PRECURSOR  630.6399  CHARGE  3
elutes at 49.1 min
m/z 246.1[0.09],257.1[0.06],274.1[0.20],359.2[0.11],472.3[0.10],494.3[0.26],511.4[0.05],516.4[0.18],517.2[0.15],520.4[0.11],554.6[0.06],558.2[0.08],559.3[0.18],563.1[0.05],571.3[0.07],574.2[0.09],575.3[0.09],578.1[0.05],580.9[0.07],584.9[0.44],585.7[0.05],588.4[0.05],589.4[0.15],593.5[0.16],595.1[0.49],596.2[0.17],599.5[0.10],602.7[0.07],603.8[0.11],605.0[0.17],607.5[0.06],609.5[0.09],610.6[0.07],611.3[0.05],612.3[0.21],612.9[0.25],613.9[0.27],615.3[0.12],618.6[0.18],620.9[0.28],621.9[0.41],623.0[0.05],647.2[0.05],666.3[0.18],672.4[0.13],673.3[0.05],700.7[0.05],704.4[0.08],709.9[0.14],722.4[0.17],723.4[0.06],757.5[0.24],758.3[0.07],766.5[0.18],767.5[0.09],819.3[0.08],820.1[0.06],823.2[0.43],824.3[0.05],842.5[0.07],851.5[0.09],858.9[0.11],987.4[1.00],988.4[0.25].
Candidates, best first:
  RPMPEPDSEEYSLLAR - 0.99
Calculated monoisotopic mass: 1888.8989 Da | Error: -0.6 ppm | Explained intensity: 27% | Backbone bonds with an ion: 6 of 15 | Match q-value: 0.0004 | Measured neutral mass: 1888.898 Da
Fragment assignments: {"246.1": "y2", "359.2": "y3", "472.3": "y4", "559.3": "y5", "722.4": "y6", "851.5": "y7", "520.4": "b9 2+", "584.9": "b10 2+", "666.3": "b11 2+", "709.9": "b12 2+", "766.5": "b13 2+", "704.4": "y6-H2O", "757.5": "b13-H2O 2+", "823.2": "b14 2+ or b7", "723.4": "y6 isotope"}

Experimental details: Peptides were produced with trypsin as the protease. Frag. method: CID. Expect fragment mass errors of up to 0.5 m/z.